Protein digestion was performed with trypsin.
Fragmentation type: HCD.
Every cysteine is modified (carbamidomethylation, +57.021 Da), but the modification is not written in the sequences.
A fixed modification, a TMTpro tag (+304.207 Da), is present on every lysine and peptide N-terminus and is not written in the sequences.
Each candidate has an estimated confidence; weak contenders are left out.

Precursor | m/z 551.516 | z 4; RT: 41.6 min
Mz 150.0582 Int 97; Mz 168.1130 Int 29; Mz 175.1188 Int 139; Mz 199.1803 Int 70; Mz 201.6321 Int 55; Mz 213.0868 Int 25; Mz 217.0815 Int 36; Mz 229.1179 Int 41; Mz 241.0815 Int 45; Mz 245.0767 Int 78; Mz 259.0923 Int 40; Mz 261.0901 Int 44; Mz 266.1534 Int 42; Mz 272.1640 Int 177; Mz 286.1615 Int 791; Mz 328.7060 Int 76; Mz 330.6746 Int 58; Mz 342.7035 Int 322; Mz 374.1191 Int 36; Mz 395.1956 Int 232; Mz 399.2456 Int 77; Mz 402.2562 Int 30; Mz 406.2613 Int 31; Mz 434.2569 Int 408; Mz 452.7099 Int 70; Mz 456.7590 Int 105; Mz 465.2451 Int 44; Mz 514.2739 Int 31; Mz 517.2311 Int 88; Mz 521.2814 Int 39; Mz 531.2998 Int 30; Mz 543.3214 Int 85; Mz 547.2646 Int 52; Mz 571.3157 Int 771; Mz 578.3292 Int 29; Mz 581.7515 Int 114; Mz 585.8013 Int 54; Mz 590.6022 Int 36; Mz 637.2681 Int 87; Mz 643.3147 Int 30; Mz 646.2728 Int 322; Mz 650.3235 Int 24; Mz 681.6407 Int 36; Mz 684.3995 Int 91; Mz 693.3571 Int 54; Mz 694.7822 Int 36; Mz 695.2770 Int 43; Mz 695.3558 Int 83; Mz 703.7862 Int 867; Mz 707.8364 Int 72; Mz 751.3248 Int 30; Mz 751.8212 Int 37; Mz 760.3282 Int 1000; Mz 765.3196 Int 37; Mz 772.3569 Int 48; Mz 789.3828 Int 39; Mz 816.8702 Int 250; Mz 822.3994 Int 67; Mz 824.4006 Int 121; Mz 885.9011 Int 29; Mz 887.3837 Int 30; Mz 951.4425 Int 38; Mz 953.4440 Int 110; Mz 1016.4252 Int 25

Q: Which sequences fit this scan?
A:
1) EHLLDEEEDEEEARR | 0.99

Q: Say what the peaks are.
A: y1 (175.1188), y3 (402.2562), y3^2 (201.6321), y4 (531.2998), y4^2 (266.1534), y5^2 (330.6746), y6 (789.3828), y6^2 (395.1956), y7^2 (452.7099), y8^2 (517.2311), y9^2 (581.7515), y10^2 (646.2728), y11^2 (703.7862), y12^2 (760.3282), y13^2 (816.8702), y14^3 (590.6022), b1 (434.2569), b2 (571.3157), b2^2 (286.1615), b3 (684.3995), b3^2 (342.7035), b4^2 (399.2456), b5^2 (456.7590), b6^2 (521.2814), b7^2 (585.8013), b8^2 (650.3235), b9^2 (707.8364), b10^2 (772.3569), y4-NH3 (514.2739), y5-NH3 (643.3147), y7-NH3 (887.3837), y8-NH3 (1016.4252), y10-H2O^2 (637.2681), y11-H2O^2 (694.7822), y11-NH3^2 (695.2770), y12-H2O^2 (751.3248), y12-NH3^2 (751.8212), a1 (406.2613), a2 (543.3214), parent-NH3^4 (547.2646), internal DE-CO (217.0815), internal LD (229.1179), internal EE-H2O (241.0815), internal DE (245.0767), internal EE (259.0923), internal DEE (374.1191)

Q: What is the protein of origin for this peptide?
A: WD repeat-containing protein 7 (Wdr7, Q920I9), residues 756 to 770.

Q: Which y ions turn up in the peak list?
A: y1, y3, y4, y5, y6, y7, y8, y9, y10, y11, y12, y13 and y14.

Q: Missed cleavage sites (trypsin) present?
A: Yes; the enzyme missed 1, after R14.